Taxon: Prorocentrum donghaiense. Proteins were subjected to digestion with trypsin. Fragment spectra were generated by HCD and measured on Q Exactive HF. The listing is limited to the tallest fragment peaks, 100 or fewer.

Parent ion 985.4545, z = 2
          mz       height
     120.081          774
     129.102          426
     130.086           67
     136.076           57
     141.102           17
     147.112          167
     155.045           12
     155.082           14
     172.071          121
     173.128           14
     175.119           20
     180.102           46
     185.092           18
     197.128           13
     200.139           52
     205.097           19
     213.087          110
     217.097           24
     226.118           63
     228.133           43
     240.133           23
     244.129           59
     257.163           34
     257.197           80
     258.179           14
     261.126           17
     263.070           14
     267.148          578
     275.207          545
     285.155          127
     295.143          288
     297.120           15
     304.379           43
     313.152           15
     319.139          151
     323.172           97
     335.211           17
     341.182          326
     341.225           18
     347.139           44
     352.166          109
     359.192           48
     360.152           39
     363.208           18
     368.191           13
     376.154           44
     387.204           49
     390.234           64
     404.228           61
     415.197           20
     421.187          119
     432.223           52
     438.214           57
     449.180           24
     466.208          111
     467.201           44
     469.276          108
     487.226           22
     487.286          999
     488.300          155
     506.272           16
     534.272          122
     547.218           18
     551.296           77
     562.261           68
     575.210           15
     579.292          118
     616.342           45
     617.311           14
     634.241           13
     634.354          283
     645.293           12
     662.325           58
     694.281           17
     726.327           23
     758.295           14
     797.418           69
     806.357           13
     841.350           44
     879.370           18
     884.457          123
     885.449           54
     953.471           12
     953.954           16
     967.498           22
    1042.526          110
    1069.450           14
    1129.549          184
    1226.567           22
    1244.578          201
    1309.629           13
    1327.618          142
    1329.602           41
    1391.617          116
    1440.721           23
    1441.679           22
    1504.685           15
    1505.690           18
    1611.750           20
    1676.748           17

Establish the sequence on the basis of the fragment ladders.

Precursor (2+) at m/z 985.4545: neutral mass 1968.894 Da.

Reading the y ions from the C-terminus, with water plus a proton (19.018) as the start:
y1 147.112: +128.094 = K
y2 275.207: +128.095 = K
y3 390.234: +115.027 = D
y4 487.286: +97.052 = P
y5 634.354: +147.068 = F
y6 797.418: +163.064 = Y
y7 884.457: +87.039 = S
y9 1042.526: +158.069 = tentatively A + S, or G + T, order unknown
y10 1129.549: +87.023 = S
y11 1244.578: +115.029 = D
y12 1391.617: +147.039 = M(+15.99)
y13 1504.685: +113.068 = L/I
Beyond the last y ion, up to the whole peptide (MH+): 465.22 = a gap, left open

Stepping through the b ions from the N-terminus, beginning from a proton (1.007):
b2 295.143: +294.136 = a mass that would fit F + F
b3 352.166: +57.023 = G
b4 466.208: +114.042 = N
b5 579.292: +113.084 = L/I
b6 726.327: +147.035 = M(+15.99)
b7 841.350: +115.023 = D

These singly charged ions give only part of the sequence: [gap 294.136]GNLM[Oxidation]DS[gap 158.069]SYFPDKK. Mass does not tell L from I, so L stands for either.

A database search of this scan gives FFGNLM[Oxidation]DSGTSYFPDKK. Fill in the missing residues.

FF accounts for the 294.136 gap (calc. 294.137).
GT accounts for the 158.069 gap (calc. 158.069).
Total: 1968.893 Da calculated, 1968.894 Da from the precursor.

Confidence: 0.99
Fragment annotation: 120.081 (imm F) | 129.102 (y1-H2O) | 130.086 (y1-NH3) | 136.076 (imm Y) | 147.112 (y1) | 172.071 (GN internal) | 185.092 (PD-CO internal) | 200.139 (NL-CO internal) | 205.097 (FG internal) | 213.087 (PD internal) | 228.133 (NL internal) | 244.129 (DK internal) | 257.197 (y2-H2O) | 258.179 (y2-NH3) | 261.126 (LM[Oxidation] internal) | 263.070 (M[Oxidation]D internal) | 267.148 (a2) | 275.207 (y2) | 285.155 (GNL internal) | 295.143 (b2) | 319.139 (FGN internal) | 341.182 (PDK internal) | 352.166 (b3) | 360.152 (FPD internal) | 376.154 (LM[Oxidation]D internal) | 390.234 (y3) | 432.223 (FGNL internal) | 438.214 (a4) | 449.180 (b4-NH3) | 466.208 (b4) | 469.276 (y4-H2O) | 487.286 (y4) | 551.296 (a5) | 562.261 (b5-NH3) | 579.292 (b5) | 616.342 (y5-H2O) | 634.354 (y5) | 662.325 (b6-CH4SO) | 726.327 (b6) | 797.418 (y6) | 841.350 (b7) | 884.457 (y7) | 1042.526 (y9) | 1129.549 (y10) | 1226.567 (y11-H2O) | 1244.578 (y11) | 1327.618 (y12-CH4SO) | 1391.617 (y12) | 1504.685 (y13) | 1505.690 (y13 iso1)